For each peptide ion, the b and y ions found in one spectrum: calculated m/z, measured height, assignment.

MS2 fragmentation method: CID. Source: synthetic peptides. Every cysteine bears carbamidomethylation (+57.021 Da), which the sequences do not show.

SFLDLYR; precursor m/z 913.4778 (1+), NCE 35
338.18 4 y2
348.19 3 b3
451.27 100 y3
463.22 10 b4
566.29 7 y4
576.30 12 b5
679.38 4 y5
739.37 8 b6
826.45 4 y6

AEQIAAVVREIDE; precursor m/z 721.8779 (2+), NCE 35
263.09 29 y2
329.15 9 b3
376.17 4 y3
430.23 2 y7^2
442.23 10 b4
469.77 6 b9^2
505.21 10 y4
513.27 17 b5
534.30 30 b10^2
584.30 23 b6
590.84 35 b11^2
621.84 8 y11^2
648.35 100 b12^2
661.32 49 y5
683.37 36 b7
686.36 6 y12^2
760.38 47 y6
782.44 39 b8
859.45 29 y7
930.49 30 y8
938.54 27 b9
1001.53 24 y9
1067.58 30 b10
1114.61 6 y10
1180.67 74 b11
1242.67 2 y11
1295.70 6 b12

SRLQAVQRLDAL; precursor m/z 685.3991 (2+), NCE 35
244.14 1 b2
357.22 1 b3
470.28 5 b8^2
485.28 2 b4
526.82 3 b9^2
556.32 2 b5
584.33 100 b10^2
587.35 2 y5
619.85 8 b11^2
641.88 3 y11^2
655.39 5 b6
715.41 2 y6
783.45 3 b7
814.48 3 y7
885.52 4 y8
1013.57 2 y9
1126.66 6 y10

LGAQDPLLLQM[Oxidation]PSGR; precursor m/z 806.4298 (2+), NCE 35
370.21 5 b4
416.23 35 y4
485.24 33 b5
563.26 26 y5
564.32 11 y10^2
582.29 2 b6
621.83 2 y11^2
685.86 7 y12^2
691.32 39 y6
695.37 17 b7
721.38 7 y13^2
749.89 4 y14^2
917.49 26 y8
921.54 26 b9
1030.57 3 y9
1049.60 19 b10
1127.62 100 y10
1196.63 27 b11
1242.65 22 y11
1380.72 2 b13
1437.74 1 b14

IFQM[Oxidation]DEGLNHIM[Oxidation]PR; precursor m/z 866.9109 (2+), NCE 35
272.17 29 y2
389.22 29 b3
419.21 57 y3
532.29 29 y4
536.25 14 b4
651.28 43 b5
669.35 57 y5
672.81 29 y11^2
736.83 43 y12^2
780.32 29 b6
783.39 57 y6
810.37 29 y13^2
837.34 29 b7
953.50 71 y8
1082.54 100 y9
1197.57 43 y10
1201.53 29 b10
1314.61 71 b11
1461.65 29 b12

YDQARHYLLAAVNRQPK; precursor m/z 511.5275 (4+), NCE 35
244.17 5 y2
279.10 5 b2
371.22 2 y6^2
372.22 14 y3
386.18 14 b6^2
407.16 7 b3
424.92 5 y11^3
442.26 56 y8^2
467.71 26 b7^2
470.61 14 y12^3
478.19 2 b4
498.80 33 y9^2
522.64 5 y13^3
524.25 16 b8^2
546.32 35 y14^3
555.34 33 y10^2
557.96 5 b14^3
580.80 7 b9^2
589.00 100 y15^3
600.65 14 b15^3
616.31 12 b10^2
627.35 88 y16^3
633.00 7 b16^3
634.29 7 b5
636.87 26 y11^2
642.37 9 y5
651.83 16 b11^2
705.40 5 y12^2
741.44 5 y6
771.35 9 b6
812.47 5 y7
818.97 5 y14^2
883.51 5 y8